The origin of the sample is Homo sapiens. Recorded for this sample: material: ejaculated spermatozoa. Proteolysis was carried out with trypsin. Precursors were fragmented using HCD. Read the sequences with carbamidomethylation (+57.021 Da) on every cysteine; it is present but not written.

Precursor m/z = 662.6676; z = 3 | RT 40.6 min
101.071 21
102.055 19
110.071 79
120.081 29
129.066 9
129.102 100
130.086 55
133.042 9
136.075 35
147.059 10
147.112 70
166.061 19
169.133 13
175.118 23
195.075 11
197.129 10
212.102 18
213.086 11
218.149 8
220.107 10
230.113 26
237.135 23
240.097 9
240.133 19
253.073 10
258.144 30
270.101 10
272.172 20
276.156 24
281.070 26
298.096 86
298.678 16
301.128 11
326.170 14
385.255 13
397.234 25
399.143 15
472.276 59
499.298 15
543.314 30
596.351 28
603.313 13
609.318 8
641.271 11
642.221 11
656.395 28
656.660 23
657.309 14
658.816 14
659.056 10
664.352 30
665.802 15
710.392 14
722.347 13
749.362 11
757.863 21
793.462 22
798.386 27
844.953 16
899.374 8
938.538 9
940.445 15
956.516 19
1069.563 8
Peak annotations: y1 = 147.112 | y2 = 276.156 | y4 = 472.276 | y5 = 543.314 | y6 = 656.395 | y7 = 793.462 | y7^2+ = 397.234 | y8 = 956.516 | y14^2+ = 844.953 | b2 = 298.096 | b3 = 399.143 | b5 = 642.221 | b10^2+ = 665.802 | b11^2+ = 722.347 | b12^2+ = 757.863 | y1-H2O = 129.102 | y1-NH3 = 130.086 | y2-H2O = 258.144 | b7-H2O = 899.374 | a1 = 133.042 | a2 = 270.101 | parent-H2O^3+ = 656.660 | int(PV-CO) = 169.133 | int(PV) = 197.129 | int(TQ-H2O) = 212.102 | int(TQ) = 230.113 | int(YH) = 301.128 | int(PVE) = 326.170 | imm Q = 101.071 | imm E = 102.055 | imm H = 110.071 | imm F = 120.081 | imm Y = 136.075
Match: CHTQDKFIYHLAPVEK
Chance of being right: 99%
Molecular formula: C90H136N24O25S
Matched intensity: 67%
Cleavages seen: 10 of 15
Source protein: Spermatogenesis-associated protein 6 (SPATA6, Q9NWH7)
Precursor neutral mass: 1984.981 Da